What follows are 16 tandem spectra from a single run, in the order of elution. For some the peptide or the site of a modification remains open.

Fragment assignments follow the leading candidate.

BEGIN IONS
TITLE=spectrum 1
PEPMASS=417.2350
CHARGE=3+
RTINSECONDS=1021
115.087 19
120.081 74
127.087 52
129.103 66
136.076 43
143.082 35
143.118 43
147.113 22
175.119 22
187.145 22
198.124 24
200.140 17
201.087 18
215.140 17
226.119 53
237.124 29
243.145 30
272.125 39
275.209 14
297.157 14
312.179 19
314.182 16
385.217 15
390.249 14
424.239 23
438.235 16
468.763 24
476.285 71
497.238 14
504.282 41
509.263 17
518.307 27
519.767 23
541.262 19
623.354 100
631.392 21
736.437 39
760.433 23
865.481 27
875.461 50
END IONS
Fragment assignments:
| m/z | ion |
|---|---|
| 147.113 | y1 |
| 275.209 | y2 |
| 476.285 | y4 |
| 623.354 | y5 |
| 312.179 | y5^2 |
| 736.437 | y6 |
| 865.481 | y7 |
| 468.763 | y8^2 |
| 504.282 | y9^2 |
| 243.145 | b2 |
| 314.182 | b3 |
| 385.217 | b4 |
| 129.103 | y1-18 |
| 424.239 | y7-18^2 |
| 226.119 | b2-17 |
| 297.157 | b3-17 |
| 497.238 | b5-17 |
| 115.087 | int AA-28 |
| 143.082 | int AA |
| 200.140 | int KA |
| 201.087 | int AE |
| 272.125 | int AAE |
| 120.081 | Imm-F |
Best match: (carb)-AKAAEIFSNKK
ID confidence: medium, 80%
Not ruled out: AK(carb)AAEIFSNKK - very low, 10%
Same sequence; the site is what is uncertain.
Precursor neutral mass: 1248.683 Da

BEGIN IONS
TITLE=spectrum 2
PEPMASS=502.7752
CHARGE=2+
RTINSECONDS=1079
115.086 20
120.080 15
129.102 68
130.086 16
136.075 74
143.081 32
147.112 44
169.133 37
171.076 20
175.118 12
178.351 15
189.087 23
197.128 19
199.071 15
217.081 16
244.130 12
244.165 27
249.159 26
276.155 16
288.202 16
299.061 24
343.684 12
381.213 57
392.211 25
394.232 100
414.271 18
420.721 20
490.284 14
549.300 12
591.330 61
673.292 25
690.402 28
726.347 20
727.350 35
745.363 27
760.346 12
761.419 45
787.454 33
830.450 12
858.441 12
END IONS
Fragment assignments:
| m/z | ion |
|---|---|
| 147.112 | y1 |
| 244.165 | y2 |
| 761.419 | y6 |
| 381.213 | y6^2 |
| 143.081 | b1 |
| 244.130 | b2 |
| 858.441 | b7 |
| 129.102 | y1-18 |
| 130.086 | y1-17 |
| 420.721 | b7-18^2 |
| 115.086 | a1 |
| 136.075 | Imm-Y |
Best match: (carb)-VTPEYKPK
ID confidence: fairly high, 85%
Modified residues: carbamylation on the N-terminus; Formula: C46H73N11O14; Share of listed intensity explained: 38%; Precursor neutral mass: 1003.536 Da; Residues whose order the peaks leave open: P3-K6

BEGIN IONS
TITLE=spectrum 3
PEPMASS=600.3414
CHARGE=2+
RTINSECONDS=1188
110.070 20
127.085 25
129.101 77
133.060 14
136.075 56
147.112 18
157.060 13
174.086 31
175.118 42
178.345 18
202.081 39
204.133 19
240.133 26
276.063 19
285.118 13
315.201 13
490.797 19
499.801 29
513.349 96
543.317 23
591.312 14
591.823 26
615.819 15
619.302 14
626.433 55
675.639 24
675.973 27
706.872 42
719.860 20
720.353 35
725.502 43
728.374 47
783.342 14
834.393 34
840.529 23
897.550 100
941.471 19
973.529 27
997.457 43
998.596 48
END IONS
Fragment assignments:
| m/z | ion |
|---|---|
| 175.118 | y1 |
| 513.349 | y4 |
| 626.433 | y5 |
| 725.502 | y6 |
| 840.529 | y7 |
| 897.550 | y8 |
| 998.596 | y9 |
| 499.801 | y9^2 |
| 543.317 | y10^2 |
| 202.081 | b2 |
| 490.797 | y9-18^2 |
| 285.118 | b3-18 |
| 174.086 | a2 |
| 591.823 | p-17^2 |
Best match: NSTGDVLPIKR
ID confidence: high, 99%
Modified residues: none; Formula: C51H90N16O17; Share of listed intensity explained: 46%; Precursor neutral mass: 1198.668 Da; Residues whose order the peaks leave open: P8-K10

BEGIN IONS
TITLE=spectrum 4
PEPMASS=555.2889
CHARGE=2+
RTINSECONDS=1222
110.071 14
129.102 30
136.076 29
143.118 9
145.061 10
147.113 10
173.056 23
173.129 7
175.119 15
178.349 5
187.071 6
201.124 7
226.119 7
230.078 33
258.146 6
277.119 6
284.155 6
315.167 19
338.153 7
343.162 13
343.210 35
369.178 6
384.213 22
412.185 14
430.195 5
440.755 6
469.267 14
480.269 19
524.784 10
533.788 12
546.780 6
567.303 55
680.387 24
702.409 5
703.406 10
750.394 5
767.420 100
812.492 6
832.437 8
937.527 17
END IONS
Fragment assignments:
| m/z | ion |
|---|---|
| 175.119 | y1 |
| 343.210 | y3 |
| 480.269 | y4 |
| 567.303 | y5 |
| 284.155 | y5^2 |
| 680.387 | y6 |
| 767.420 | y7 |
| 384.213 | y7^2 |
| 440.755 | y8^2 |
| 937.527 | y9 |
| 469.267 | y9^2 |
| 173.056 | b1 |
| 230.078 | b2 |
| 343.162 | b3 |
| 430.195 | b4 |
| 750.394 | y7-17 |
| 412.185 | b4-18 |
| 145.061 | a1 |
| 315.167 | a3 |
| 546.780 | p-17^2 |
| 173.129 | int IS-28 |
| 201.124 | int IS |
| 258.146 | int GIS |
| 110.071 | Imm-H |
Best match: (carb)-EGISISHPAR
ID confidence: fairly high, 90%
Modified residues: carbamylation on the N-terminus; Formula: C46H76N16O16; Share of listed intensity explained: 74%; Precursor neutral mass: 1108.563 Da; Residues whose order the peaks leave open: P8-A9

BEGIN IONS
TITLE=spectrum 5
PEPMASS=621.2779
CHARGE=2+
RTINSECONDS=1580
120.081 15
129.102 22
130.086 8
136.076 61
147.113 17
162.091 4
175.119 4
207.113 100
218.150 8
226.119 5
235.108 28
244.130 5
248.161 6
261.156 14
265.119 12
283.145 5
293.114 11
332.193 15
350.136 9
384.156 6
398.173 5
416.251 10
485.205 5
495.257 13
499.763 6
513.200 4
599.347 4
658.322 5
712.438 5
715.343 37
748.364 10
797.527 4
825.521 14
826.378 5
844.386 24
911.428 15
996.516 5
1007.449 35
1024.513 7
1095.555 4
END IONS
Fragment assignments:
| m/z | ion |
|---|---|
| 147.113 | y1 |
| 261.156 | y2 |
| 332.193 | y3 |
| 495.257 | y4 |
| 658.322 | y5 |
| 715.343 | y6 |
| 844.386 | y7 |
| 1007.449 | y8 |
| 235.108 | b2 |
| 398.173 | b3 |
| 129.102 | y1-18 |
| 130.086 | y1-17 |
| 244.130 | y2-17 |
| 826.378 | y7-18 |
| 207.113 | a2 |
| 265.119 | int YE-28 |
| 293.114 | int YE |
| 350.136 | int YEG |
| 384.156 | int GYY |
| 513.200 | int YEGY |
| 120.081 | Imm-F |
| 136.076 | Imm-Y |
Best match: SFYEGYYANK
ID confidence: high, 99%
Modified residues: none; Formula: C59H76N12O18; Share of listed intensity explained: 79%; Precursor neutral mass: 1240.541 Da; Residues whose order the peaks leave open: S1-F2

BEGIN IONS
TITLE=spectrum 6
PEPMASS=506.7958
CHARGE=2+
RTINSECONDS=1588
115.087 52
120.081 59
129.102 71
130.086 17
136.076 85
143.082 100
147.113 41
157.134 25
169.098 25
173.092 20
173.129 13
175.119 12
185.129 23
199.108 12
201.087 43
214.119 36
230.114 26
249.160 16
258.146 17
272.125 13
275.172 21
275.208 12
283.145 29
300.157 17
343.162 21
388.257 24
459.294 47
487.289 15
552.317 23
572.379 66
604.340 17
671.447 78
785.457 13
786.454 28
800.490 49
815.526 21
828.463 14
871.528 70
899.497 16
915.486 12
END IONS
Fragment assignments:
| m/z | ion |
|---|---|
| 147.113 | y1 |
| 552.317 | y4 |
| 828.463 | y6 |
| 899.497 | y7 |
| 185.129 | b2 |
| 129.102 | y1-18 |
| 130.086 | y1-17 |
| 157.134 | a2 |
| 136.076 | Imm-Y |
Best match: LAYIYK(carb)AK
ID confidence: medium, 75%
Precursor neutral mass: 1011.577 Da

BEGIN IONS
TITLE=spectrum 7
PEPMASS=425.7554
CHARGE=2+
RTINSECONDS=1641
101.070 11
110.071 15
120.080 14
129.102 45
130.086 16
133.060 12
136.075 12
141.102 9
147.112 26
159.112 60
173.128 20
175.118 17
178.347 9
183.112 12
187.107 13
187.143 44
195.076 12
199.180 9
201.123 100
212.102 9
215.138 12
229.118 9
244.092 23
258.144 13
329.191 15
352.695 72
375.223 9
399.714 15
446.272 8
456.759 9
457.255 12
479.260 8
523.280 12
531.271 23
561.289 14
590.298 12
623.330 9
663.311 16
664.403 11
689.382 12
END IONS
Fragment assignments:
| m/z | ion |
|---|---|
| 147.112 | y1 |
| 664.403 | y6 |
| 187.107 | b2 |
| 258.144 | b3 |
| 129.102 | y1-18 |
| 130.086 | y1-17 |
| 159.112 | a2 |
| 136.075 | Imm-Y |
Best match: SVAGILYK
ID confidence: very low, 25%
Not ruled out: TIITFQK - very low, 5%
The evidence is split between these peptides.
Precursor neutral mass: 849.496 Da

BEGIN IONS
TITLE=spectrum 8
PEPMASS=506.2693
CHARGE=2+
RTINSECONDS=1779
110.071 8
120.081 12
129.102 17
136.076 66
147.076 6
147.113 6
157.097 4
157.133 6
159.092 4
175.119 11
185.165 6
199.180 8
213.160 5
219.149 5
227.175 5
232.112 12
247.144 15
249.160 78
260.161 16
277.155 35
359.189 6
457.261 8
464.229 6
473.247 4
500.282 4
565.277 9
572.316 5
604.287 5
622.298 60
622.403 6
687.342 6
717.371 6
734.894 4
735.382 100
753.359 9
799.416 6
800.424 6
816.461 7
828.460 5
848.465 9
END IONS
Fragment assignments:
| m/z | ion |
|---|---|
| 175.119 | y1 |
| 464.229 | y4 |
| 565.277 | y5 |
| 622.298 | y6 |
| 735.382 | y7 |
| 848.465 | y8 |
| 277.155 | b2 |
| 604.287 | y6-18 |
| 717.371 | y7-18 |
| 359.189 | y7-18^2 |
| 249.160 | a2 |
| 199.180 | int LL-28 |
| 227.175 | int LL |
| 136.076 | Imm-Y |
Best match: YLLGTSMAR
ID confidence: high, 99%
Modified residues: none; Formula: C44H74N12O13S; Share of listed intensity explained: 68%; Precursor neutral mass: 1010.524 Da; Residues whose order the peaks leave open: S6-A8

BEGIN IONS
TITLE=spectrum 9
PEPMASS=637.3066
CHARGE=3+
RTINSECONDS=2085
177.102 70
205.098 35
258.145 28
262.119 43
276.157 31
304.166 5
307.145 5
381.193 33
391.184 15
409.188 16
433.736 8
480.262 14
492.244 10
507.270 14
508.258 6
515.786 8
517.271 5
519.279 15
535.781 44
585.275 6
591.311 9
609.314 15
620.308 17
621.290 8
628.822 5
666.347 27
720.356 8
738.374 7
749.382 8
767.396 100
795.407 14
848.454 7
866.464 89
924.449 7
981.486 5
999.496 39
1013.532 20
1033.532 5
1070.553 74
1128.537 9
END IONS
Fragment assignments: no assignments
Best match: no confident match
Precursor neutral mass: 1908.898 Da

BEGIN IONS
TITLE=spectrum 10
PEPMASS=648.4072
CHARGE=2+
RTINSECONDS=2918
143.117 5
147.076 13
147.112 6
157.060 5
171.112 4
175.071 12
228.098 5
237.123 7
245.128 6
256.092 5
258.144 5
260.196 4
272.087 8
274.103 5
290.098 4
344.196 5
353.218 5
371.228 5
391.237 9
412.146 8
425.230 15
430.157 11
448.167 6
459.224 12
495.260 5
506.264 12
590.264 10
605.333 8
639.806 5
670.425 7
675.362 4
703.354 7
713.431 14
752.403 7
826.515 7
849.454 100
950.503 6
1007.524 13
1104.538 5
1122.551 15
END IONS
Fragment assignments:
| m/z | ion |
|---|---|
| 147.112 | y1 |
| 713.431 | y6 |
| 826.515 | y7 |
| 171.112 | b2 |
| 258.144 | b3 |
| 371.228 | b4 |
| 353.218 | b4-18 |
| 143.117 | a2 |
Best match: AVSLVLPQLK(carb)GK
ID confidence: very low, 35%
Precursor neutral mass: 1294.800 Da

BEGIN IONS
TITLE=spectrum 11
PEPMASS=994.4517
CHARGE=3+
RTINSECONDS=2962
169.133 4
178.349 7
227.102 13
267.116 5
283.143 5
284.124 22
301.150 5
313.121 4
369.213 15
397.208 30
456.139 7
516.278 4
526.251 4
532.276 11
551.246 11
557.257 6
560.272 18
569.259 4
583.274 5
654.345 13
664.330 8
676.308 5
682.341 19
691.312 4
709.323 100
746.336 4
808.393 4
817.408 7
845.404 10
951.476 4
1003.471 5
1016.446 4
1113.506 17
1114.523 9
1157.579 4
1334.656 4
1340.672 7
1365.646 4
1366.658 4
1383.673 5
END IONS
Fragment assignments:
| m/z | ion |
|---|---|
| 516.278 | y5 |
| 676.308 | y6 |
| 1016.446 | y10 |
| 1113.506 | y11 |
| 557.257 | y11^2 |
| 283.143 | a2 |
Best match: FYAYYKDFDIEGC(cam)PVPGPADC(cam)PANSK
ID confidence: low, 60%
Precursor neutral mass: 2980.333 Da

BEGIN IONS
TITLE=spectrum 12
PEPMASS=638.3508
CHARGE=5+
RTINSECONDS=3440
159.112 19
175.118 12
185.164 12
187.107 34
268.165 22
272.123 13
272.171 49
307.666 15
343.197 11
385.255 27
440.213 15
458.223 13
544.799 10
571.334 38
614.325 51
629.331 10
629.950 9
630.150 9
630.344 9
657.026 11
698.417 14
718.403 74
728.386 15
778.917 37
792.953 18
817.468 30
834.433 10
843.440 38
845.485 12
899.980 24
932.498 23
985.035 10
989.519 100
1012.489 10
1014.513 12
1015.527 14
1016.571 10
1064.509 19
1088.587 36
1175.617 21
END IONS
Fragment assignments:
| m/z | ion |
|---|---|
| 175.118 | y1 |
| 614.325 | y5 |
| 307.666 | y5^2 |
| 728.386 | y12^2 |
| 778.917 | y13^2 |
| 843.440 | y14^2 |
| 899.980 | y15^2 |
| 985.035 | y17^2 |
| 657.026 | y17^3 |
| 834.433 | y14-18^2 |
| 989.519 | b8-18 |
| 630.344 | b11-17^2 |
| 440.213 | int PLND |
Best match: (carb)-HLILKEDDIVGILETEDIKDLKPLNDR
ID confidence: very low, 30%
Precursor neutral mass: 3186.718 Da

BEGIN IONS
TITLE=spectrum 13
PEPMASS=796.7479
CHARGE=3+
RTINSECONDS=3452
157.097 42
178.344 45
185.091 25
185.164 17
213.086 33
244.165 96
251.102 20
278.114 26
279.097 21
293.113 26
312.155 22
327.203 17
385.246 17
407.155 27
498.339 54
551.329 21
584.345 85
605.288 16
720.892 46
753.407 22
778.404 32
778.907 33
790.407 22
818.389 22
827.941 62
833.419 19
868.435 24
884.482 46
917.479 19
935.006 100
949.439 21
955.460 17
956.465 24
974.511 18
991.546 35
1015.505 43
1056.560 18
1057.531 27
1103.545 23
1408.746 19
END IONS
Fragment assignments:
| m/z | ion |
|---|---|
| 244.165 | y2 |
| 157.097 | b1 |
| 327.203 | b3 |
| 868.435 | b17^2 |
| 778.404 | y15-18^2 |
| 778.907 | y15-18^2 isotope |
Best match: (carb)-IIGFHGFAGNHVNSIGAYFVPK
ID confidence: very low, 35%
Precursor neutral mass: 2387.222 Da

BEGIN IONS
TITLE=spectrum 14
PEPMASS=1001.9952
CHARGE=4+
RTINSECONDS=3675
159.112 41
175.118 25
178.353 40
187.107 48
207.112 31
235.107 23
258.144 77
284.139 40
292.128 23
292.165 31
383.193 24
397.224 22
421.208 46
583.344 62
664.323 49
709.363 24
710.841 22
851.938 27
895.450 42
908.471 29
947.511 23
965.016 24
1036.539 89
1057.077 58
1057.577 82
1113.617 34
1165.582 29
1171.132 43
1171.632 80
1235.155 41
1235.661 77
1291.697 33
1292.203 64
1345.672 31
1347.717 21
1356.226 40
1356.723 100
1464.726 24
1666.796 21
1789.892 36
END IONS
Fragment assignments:
| m/z | ion |
|---|---|
| 175.118 | y1 |
| 284.139 | y4^2 |
| 664.323 | y5 |
| 1036.539 | y8 |
| 1165.582 | y9 |
| 1464.726 | y12 |
| 1789.892 | y15 |
| 895.450 | y15^2 |
| 187.107 | b2 |
| 258.144 | b3 |
| 421.208 | b4 |
| 159.112 | a2 |
| 383.193 | int PDIG |
| 397.224 | int PWI |
Best match: SVAYQPWIWTAGNHEIDFVPDIGEIEPFKPFMNR isolated at M+1
ID confidence: fairly high, 90%
Modified residues: none; Formula: C188H267N45O51S; Share of listed intensity explained: 35%; Precursor neutral mass: 4003.952 Da (M+1 peak); Residues whose order the peaks leave open: S1-V2, Q5-V19, P20-I22, G23-I25, P27-K29, F31-N33

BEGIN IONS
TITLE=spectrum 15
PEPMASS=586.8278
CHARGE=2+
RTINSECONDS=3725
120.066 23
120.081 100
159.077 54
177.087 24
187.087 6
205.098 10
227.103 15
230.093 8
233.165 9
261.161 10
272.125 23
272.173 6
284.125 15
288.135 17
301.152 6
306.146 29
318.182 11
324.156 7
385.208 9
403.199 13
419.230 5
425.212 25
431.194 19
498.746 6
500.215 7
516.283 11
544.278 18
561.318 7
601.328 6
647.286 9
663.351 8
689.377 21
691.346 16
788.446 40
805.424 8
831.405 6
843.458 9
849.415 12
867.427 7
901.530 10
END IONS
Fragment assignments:
| m/z | ion |
|---|---|
| 561.318 | y4 |
| 689.377 | y5 |
| 788.446 | y6 |
| 901.530 | y7 |
| 272.125 | b2 |
| 385.208 | b3 |
Best match: (carb)-DLIVQC(cam)LLR
ID confidence: medium, 80%
Precursor neutral mass: 1171.641 Da

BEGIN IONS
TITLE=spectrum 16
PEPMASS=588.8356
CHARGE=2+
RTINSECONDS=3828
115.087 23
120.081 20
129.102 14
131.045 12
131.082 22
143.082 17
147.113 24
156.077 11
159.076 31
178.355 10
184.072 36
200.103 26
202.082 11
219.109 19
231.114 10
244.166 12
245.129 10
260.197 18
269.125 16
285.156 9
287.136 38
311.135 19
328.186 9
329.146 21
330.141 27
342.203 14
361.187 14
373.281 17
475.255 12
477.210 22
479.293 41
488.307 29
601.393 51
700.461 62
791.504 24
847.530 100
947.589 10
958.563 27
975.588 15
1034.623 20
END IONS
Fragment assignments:
| m/z | ion |
|---|---|
| 147.113 | y1 |
| 260.197 | y2 |
| 373.281 | y3 |
| 488.307 | y4 |
| 601.393 | y5 |
| 700.461 | y6 |
| 847.530 | y7 |
| 975.588 | y8 |
| 131.045 | b1 |
| 202.082 | b2 |
| 330.141 | b3 |
| 477.210 | b4 |
| 129.102 | y1-18 |
| 958.563 | y8-17 |
| 479.293 | y8-18^2 |
| 184.072 | b2-18 |
| 200.103 | int AQ |
| 328.186 | int VLD |
| 342.203 | int LDL |
| 475.255 | int FVLD |
| 120.081 | Imm-F |
Best match: (carb)-SAQFVLDLLK
ID confidence: fairly high, 90%
Modified residues: carbamylation on the N-terminus; Formula: C54H89N13O16; Share of listed intensity explained: 64%; Precursor neutral mass: 1175.657 Da; Residues whose order the peaks leave open: none

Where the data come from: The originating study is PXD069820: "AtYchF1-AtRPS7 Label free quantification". Organism: Arabidopsis thaliana. Experimental condition: material: whole seedlings; time: 11 days old. Protein digestion was performed with trypsin. Instrument: Orbitrap Fusion Lumos; fragmentation: HCD.